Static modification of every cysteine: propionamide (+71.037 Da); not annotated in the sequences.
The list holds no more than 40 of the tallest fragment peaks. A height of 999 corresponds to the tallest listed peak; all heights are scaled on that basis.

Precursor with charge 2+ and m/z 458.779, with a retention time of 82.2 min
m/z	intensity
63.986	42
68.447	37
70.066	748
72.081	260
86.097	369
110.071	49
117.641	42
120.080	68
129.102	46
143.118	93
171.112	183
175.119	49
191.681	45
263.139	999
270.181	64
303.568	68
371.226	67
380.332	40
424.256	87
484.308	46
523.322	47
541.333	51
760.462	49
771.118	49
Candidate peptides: {"VAVLTGLPF": "firm, 99%"}
PTMs: none | Formula: C45H73N9O11 | Calculated mass: 915.5430 Da | Share of listed intensity explained: 83% | Backbone bonds with an ion: 5 of 8 | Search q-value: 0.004 | Species: Bos taurus | Measured neutral mass: 915.543 Da | Specificity: one end was not made by the enzyme | Residues whose order the peaks leave open: V1-A2, L4-T5, P8-F9
Peak labels: y2 +PF (263.14), b2 +VA (171.11), b3 +V (270.18), b5 +LT (484.31), b6 +G (541.33), b6-H2O (523.32), a2 (143.12), internal-VLTG (371.23), immonium P (70.07), immonium V (72.08), immonium L/I (86.10), immonium F (120.08)

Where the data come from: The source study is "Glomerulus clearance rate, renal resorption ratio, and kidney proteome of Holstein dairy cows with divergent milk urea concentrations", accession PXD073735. The sample is from Bos taurus. Sample conditions: strain: German Holstein; material: kidney cortex and medulla; medium: total mixed ration, 15% crude protein. Digest: trypsin. Acquired on Q Exactive HF.